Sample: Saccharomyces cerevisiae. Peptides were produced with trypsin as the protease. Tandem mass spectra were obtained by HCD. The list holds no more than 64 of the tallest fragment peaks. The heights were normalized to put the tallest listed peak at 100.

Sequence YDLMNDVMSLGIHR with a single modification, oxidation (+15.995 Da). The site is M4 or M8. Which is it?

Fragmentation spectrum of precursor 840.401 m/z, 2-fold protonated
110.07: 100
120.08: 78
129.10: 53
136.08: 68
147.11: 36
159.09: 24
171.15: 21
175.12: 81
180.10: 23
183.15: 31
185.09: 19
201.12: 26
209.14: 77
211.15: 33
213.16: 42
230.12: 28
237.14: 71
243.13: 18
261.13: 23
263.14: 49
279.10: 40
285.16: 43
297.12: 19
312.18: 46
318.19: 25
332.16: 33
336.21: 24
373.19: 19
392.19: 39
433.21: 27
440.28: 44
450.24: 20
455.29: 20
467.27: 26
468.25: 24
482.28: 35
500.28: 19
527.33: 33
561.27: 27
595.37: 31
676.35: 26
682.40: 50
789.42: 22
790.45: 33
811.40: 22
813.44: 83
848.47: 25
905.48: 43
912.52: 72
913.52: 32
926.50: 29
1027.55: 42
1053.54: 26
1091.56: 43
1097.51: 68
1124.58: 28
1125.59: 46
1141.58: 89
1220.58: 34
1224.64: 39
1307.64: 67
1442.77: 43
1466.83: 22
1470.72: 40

The ions y7 at 813.44, y8 at 912.52 and y10 at 1141.58 fit M4 and not M8. The site turns out to be M4: YDLM[+15.9949]NDVMSLGIHR.

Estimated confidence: 0.99
Peak assignments:
m/z 175.12: y1
m/z 312.18: y2
m/z 482.28: y4
m/z 595.37: y5
m/z 682.40: y6
m/z 813.44: y7
m/z 912.52: y8
m/z 1027.55: y9
m/z 1141.58: y10
m/z 279.10: b2
m/z 392.19: b3
m/z 332.16: internal-MSL
m/z 110.07: immonium H
m/z 136.08: immonium Y